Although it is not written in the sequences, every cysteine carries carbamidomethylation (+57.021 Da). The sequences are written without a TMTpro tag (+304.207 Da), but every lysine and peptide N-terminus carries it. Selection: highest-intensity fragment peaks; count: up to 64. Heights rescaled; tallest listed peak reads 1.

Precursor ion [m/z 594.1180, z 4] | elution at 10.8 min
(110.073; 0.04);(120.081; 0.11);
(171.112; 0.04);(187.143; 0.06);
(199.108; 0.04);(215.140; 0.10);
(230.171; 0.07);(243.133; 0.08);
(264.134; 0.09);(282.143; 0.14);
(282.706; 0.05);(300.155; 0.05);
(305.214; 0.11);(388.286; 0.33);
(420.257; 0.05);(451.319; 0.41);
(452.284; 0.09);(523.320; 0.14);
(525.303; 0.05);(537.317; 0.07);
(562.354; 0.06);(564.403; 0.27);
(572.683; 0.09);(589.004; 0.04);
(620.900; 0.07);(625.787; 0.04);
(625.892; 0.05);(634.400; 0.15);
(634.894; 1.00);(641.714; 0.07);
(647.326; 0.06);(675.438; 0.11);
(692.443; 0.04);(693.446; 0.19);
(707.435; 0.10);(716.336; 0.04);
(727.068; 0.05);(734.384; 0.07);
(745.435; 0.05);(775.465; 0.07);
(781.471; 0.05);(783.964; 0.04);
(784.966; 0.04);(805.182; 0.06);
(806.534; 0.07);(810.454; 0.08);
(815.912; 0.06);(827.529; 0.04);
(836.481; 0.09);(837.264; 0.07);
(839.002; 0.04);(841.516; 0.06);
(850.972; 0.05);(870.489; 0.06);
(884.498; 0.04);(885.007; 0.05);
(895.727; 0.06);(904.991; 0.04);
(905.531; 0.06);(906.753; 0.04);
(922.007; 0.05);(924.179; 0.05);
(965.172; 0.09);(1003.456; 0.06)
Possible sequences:
- FAALEKPTTLELK (prob. 99%)
Molecular formula: C92[13C]21H188N18[15N]6O29 | Share of listed intensity explained: 57% | Backbone bonds with an ion: 9 of 12 | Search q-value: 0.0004 | Protein: Spectrin beta chain, erythrocytic (SPTB, P11277) | Residues: 2065-2077 | Species: Homo sapiens | Neutral mass: 2372.443 Da | Residues whose order the peaks leave open: A3-L4, P7-T9
Interpreted peaks: F immonium (120.081); internal PT-CO (171.112); internal TL-CO (187.143); internal PT (199.108); internal TL (215.140); internal LE (243.133); internal PTT-H2O (282.143); y2²⁺ (282.706); internal PTT (300.155); cleaved tag (305.214); y1 (451.319); b1 (452.284); b2 (523.320); internal EK (562.354); y2 (564.403); b6-H2O²⁺ (625.892); b6²⁺ (634.894); y3-H2O (675.438); y3 (693.446); b4 (707.435); b9-H2O²⁺ (775.465); y4 (806.534); b5 (836.481); b11²⁺ (905.531)

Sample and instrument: Sample organism: Homo sapiens. Sample details: run type: fraction series; material: spinal cord tissue; extract: high-pH reversed-phase peptide fraction; fraction: 28. Protein cleavage by trypsin. Fragmentation: HCD; instrument: Orbitrap Astral.